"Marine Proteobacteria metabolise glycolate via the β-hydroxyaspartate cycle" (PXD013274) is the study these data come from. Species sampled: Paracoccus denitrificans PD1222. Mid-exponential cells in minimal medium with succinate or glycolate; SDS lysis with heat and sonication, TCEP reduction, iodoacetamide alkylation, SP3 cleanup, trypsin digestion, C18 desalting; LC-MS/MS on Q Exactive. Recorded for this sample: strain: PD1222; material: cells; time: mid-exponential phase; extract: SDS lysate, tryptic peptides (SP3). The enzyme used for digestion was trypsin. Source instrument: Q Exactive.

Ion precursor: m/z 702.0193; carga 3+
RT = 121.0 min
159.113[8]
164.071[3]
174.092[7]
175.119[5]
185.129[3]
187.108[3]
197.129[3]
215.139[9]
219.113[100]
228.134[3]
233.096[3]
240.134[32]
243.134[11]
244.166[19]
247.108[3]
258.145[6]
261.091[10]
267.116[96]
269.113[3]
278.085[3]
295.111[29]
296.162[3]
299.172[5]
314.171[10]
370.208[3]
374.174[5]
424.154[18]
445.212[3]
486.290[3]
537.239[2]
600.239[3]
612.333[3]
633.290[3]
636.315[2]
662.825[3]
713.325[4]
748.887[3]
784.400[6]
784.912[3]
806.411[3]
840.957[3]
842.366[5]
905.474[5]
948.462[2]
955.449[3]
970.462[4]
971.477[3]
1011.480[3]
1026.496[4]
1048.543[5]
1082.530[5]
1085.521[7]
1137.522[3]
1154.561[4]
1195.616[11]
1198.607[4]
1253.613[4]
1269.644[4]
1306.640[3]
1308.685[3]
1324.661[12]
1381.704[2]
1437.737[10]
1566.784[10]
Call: YMELAVQALHDAFELEKP (99%)
Mass error: +0.7 ppm
Matched intensity: 77%
Backbone bonds with an ion: 12 of 17
From protein: Aspartokinase (Pden_0862, A1B0C9)
Protein positions: 401-418
Measured neutral mass: 2103.036 Da
Assignments: {"244.166": "y2+ +KP", "187.108": "y3++ +E", "486.290": "y4+ +L", "948.462": "y8+", "1085.521": "y9+ +H", "1198.607": "y10+ +L", "1269.644": "y11+ +A", "748.887": "y13++ +VQ", "784.400": "y14++ +A", "840.957": "y15++ +L", "905.474": "y16++ +E", "295.111": "b2+ +YM", "424.154": "b3+ +E", "537.239": "b4+ +L", "636.315": "b11++", "299.172": "y5-H2O++", "1253.613": "b11-H2O+", "1324.661": "b12-H2O+", "662.825": "b12-H2O++", "267.116": "a2+", "185.129": "int. LA", "215.139": "int. EL-CO", "219.113": "int. AF", "228.134": "int. VQ", "233.096": "int. ME-CO", "240.134": "int. EK-H2O", "243.134": "int. EL", "258.145": "int. EK", "261.091": "int. ME", "296.162": "int. ELA-H2O", "314.171": "int. ELA", "370.208": "int. AVQA", "374.174": "int. MEL", "445.212": "int. MELA"}